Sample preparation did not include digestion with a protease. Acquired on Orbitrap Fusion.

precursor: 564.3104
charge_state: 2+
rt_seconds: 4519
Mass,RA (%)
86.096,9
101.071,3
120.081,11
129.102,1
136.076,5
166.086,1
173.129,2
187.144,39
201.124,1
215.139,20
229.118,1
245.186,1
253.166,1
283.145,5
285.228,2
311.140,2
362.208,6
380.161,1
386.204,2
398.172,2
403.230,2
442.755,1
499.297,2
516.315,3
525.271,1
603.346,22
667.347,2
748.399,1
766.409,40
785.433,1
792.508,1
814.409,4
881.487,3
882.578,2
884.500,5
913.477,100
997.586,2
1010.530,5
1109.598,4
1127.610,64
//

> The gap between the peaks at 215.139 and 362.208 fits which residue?
A difference of 147.069 is observed; it matches phenylalanine (F), residue mass 147.068.

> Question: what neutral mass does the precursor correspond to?
1126.606 Da, found by subtracting 1.00728 from the m/z and multiplying the difference by 2.

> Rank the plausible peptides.
TLFYSLREV
Match confidence: near certain
Alternatives: nothing close

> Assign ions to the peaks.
[(86.096, "imm(L/I)"), (120.081, "imm(F)"), (136.076, "imm(Y)"), (173.129, "SL-CO internal"), (187.144, "a_2"), (201.124, "SL internal"), (215.139, "b_2"), (229.118, "y_2-H2O"), (283.145, "FY-CO internal"), (311.140, "FY internal"), (362.208, "b_3"), (380.161, "FYS-H2O internal"), (386.204, "y_3-NH3"), (398.172, "FYS internal"), (403.230, "y_3"), (516.315, "y_4"), (525.271, "b_4"), (603.346, "y_5"), (748.399, "y_6-H2O"), (766.409, "y_6"), (881.487, "b_7"), (913.477, "y_7"), (1010.530, "b_8"), (1127.610, "parent")]

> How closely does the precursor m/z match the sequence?
Against the calculated m/z of 564.3084, the error is +3.5 ppm.

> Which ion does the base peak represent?
Ion: y_7. m/z: 913.477. Corresponds to the last 7 residues (FYSLREV), charge 1+.

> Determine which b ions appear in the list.
b2, b3, b4, b7 and b8.